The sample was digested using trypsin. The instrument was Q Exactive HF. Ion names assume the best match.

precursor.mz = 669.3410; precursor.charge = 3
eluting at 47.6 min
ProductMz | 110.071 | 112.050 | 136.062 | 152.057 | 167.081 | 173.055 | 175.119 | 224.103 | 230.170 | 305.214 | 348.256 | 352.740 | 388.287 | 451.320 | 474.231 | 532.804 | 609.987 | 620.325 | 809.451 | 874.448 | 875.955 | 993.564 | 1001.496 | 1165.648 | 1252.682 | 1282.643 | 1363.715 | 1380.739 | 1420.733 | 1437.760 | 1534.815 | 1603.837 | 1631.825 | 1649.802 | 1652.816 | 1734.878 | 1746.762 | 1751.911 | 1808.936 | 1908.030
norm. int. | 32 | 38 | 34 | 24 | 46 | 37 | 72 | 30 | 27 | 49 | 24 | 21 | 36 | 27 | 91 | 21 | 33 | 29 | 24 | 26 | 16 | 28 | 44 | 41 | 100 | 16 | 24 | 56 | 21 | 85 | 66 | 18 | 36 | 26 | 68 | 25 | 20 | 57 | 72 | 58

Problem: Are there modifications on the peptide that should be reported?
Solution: Yes. What should be reported: a TMTpro tag on the N-terminus, phosphorylation on S1 and a TMTpro tag on K9.

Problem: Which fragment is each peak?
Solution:
| m/z | ion |
|---|---|
| 175.119 | y1 |
| 305.214 | cleaved tag |
| 474.231 | y4 |
| 532.804 | y7++ |
| 993.564 | y6 |
| 1165.648 | y8 |
| 1252.682 | y9 |
| 1363.715 | y10-NH3 |
| 1380.739 | y10 |
| 1420.733 | y11-NH3 |
| 1437.760 | y11 |
| 1534.815 | y12 |

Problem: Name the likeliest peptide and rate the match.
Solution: (tmtpro)-S(ph)PGQSTASK(tmtpro)PSDR, probable

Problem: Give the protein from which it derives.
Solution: Guanine nucleotide-binding protein-like 3 (Gnl3, Q811S9), residues 505 to 517.

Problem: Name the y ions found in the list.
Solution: y1, y4, y6, y7, y8, y9, y10, y11 and y12.